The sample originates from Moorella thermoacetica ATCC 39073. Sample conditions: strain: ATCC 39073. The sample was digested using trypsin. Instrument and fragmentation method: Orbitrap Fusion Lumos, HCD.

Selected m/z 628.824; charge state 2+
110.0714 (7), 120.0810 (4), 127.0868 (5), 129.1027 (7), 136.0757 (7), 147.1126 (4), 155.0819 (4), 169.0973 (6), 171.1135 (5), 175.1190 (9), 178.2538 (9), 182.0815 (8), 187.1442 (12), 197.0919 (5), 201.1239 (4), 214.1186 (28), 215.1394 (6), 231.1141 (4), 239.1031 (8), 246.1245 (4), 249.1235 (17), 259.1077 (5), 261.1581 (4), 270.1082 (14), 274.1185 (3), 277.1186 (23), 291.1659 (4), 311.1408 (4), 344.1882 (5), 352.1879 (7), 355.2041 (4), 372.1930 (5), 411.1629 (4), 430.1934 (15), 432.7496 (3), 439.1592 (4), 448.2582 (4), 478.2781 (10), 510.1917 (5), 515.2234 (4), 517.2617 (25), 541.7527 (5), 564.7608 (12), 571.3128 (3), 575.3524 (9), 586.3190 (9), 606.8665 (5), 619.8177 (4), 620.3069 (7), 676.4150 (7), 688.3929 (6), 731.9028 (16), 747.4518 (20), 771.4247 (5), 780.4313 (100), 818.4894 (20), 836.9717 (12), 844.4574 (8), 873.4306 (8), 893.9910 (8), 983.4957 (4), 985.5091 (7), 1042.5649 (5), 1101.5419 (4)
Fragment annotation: 818.49 y8, 747.45 y7, 478.28 y9^2, 175.12 y1, 620.31 precursor-NH3^2, 676.42 y6, 110.07 imm. H, 510.19 b5, 439.16 b4, 619.82 precursor-H2O^2, 120.08 imm. F, 411.16 a4, 571.31 y11^2
Top hit: DADHAAALFGLR (confidence 99%)
Molecular formula: C55H85N17O17
Explained intensity: 17%
Backbone bonds with an ion: 6 of 11
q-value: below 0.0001
Order not shown by the fragments: A2-D3, A7-L11